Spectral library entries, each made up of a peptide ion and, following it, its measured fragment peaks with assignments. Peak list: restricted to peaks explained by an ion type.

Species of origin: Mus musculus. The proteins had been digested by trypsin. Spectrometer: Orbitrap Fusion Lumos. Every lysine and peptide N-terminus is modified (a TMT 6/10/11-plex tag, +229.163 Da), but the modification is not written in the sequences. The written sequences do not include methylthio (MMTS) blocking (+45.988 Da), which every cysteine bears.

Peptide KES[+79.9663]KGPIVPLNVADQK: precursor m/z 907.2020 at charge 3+
230.170=100 (intact tag)
325.187=10 (internal PLN)
376.276=37 (y1)
424.255=6 (internal VPLN)
486.323=8 (y2-H2O)
487.307=14 (y2-NH3)
504.334=81 (y2)
571.878=17 (b4-H3PO4++)
587.428=13 (b1)
600.389=18 (b5-H3PO4++)
619.361=24 (y3)
690.399=37 (y4)
705.458=55 (b7-H3PO4++)
716.470=11 (b2)
754.446=8 (b7++)
754.992=61 (b8-H3PO4++)
785.492=17 (b3-H3PO4)
789.467=17 (y5)
803.980=20 (b8++)
874.543=97 (prec-H3PO4+++)
903.509=26 (y6)
917.082=12 (b11-H3PO4++)
919.070=8 (y13++)
919.571=11 (y13++ 13C)
1016.596=11 (y7)
1059.649=10 (b14-H3PO4++)
1060.149=16 (b14-H3PO4++ 13C)
1113.646=95 (y8)
1212.714=12 (y9)
1409.909=6 (b7-H3PO4)
1422.854=7 (y11)
1508.978=11 (b8-H3PO4)
ID confidence: almost certain

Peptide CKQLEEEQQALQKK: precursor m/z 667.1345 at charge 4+
230.170=84 (intact tag)
367.270=10 (y2++)
368.716=8 (b2++)
376.275=49 (y1)
431.299=26 (y3++)
432.745=30 (b3++)
487.841=28 (y4++)
489.287=38 (b4++)
523.360=33 (y5++)
553.808=51 (b5++)
578.876=12 (y6-NH3++)
587.389=26 (y6++)
618.330=38 (b6++)
651.419=33 (y7++)
662.632=30 (prec-H2O++++)
662.881=75 (prec-NH3++++)
663.130=100 (prec-NH3++++ 13C)
682.851=43 (b7++)
715.940=17 (y8++)
733.533=16 (y2)
746.880=37 (b8++)
780.461=27 (y9++)
810.909=40 (b9++)
836.469=74 (y10-NH3++)
844.981=20 (y10++)
846.428=37 (b10++)
861.592=19 (y3)
901.523=8 (y11++)
902.024=16 (y11++ 13C)
902.970=8 (b11++)
903.471=13 (b11++ 13C)
965.552=8 (y12++)
966.997=9 (b12++)
974.674=12 (y4)
1045.713=9 (y5)
ID confidence: almost certain

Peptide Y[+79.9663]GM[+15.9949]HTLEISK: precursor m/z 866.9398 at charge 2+
102.055=7 (Imm-E)
110.071=12 (Imm-H)
230.170=100 (intact tag)
376.275=36 (y1)
445.205=19 (a1)
463.308=31 (y2)
473.199=15 (b1)
530.221=6 (b2)
576.392=19 (y3)
613.259=8 (b3-CH4SO)
705.433=14 (y4)
750.318=7 (b4-CH4SO)
818.518=17 (y5)
834.942=8 (prec-CH4SO++)
919.565=10 (y6)
1056.625=10 (y7)
1057.629=11 (y7 13C)
1093.490=12 (b7-CH4SO)
1094.491=16 (b7-CH4SO 13C)
ID confidence: almost certain